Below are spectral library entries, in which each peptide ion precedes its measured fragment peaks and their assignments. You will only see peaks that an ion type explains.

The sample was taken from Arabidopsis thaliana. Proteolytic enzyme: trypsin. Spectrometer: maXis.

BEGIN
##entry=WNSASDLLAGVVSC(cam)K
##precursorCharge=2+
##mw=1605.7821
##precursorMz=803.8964
# peak_mz Intensity assignment
255.11 204 NSA-H2O internal
273.12 419 NSA internal
284.10 275 b2-NH3
371.13 248 b3-NH3
388.16 187 b3
394.17 475 y3
493.24 491 y4
644.23 194 b6-NH3
649.33 648 y6
720.37 1000 y7
833.45 610 y8
1061.56 161 y10
1148.59 836 y11
1219.63 270 y12
1306.66 851 y13
1420.71 267 y14
END
Estimated confidence: very strong, 99%

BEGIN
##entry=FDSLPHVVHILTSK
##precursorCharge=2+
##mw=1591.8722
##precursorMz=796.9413
# peak_mz Intensity assignment
332.12 415 b3-H2O
350.13 727 b3
445.21 194 b4-H2O
517.31 200 y9 2+
565.84 796 y10 2+
665.89 184 y12 2+
680.37 151 b12 2+
698.42 159 y6
1032.54 181 b9
1033.61 171 y9
1130.66 1000 y10
END
Estimated confidence: very strong, 99%